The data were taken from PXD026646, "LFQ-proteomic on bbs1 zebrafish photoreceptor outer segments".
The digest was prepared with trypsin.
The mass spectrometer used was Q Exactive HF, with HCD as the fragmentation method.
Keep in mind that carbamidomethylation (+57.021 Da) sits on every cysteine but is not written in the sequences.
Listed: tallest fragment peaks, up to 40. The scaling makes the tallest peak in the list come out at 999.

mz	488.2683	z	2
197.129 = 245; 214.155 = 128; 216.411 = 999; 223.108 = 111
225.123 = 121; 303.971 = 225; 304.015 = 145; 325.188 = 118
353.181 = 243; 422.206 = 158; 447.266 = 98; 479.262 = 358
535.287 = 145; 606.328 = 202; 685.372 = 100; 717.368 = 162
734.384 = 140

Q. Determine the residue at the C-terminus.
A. K, that is, lysine.

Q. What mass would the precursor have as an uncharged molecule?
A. Computed: 974.522 Da. Method: (m/z − 1.00728) × 2.

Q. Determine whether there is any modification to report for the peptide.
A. Yes. Mods: oxidation on M6.

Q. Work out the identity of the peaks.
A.
* 214.155 = a2
* 225.123 = b2-NH3
* 353.181 = b3-NH3
* 422.206 = y3
* 479.262 = precursor-H2O++
* 535.287 = y4
* 606.328 = y5
* 717.368 = y6-NH3
* 734.384 = y6

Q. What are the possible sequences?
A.
  QLQAIM[Oxidation]QK (0.99)

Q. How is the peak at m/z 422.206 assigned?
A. m/z 422.206 corresponds to y3, i.e. the last 3 residues (MQK), charge 1+.

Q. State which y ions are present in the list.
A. y3, y4, y5 and y6.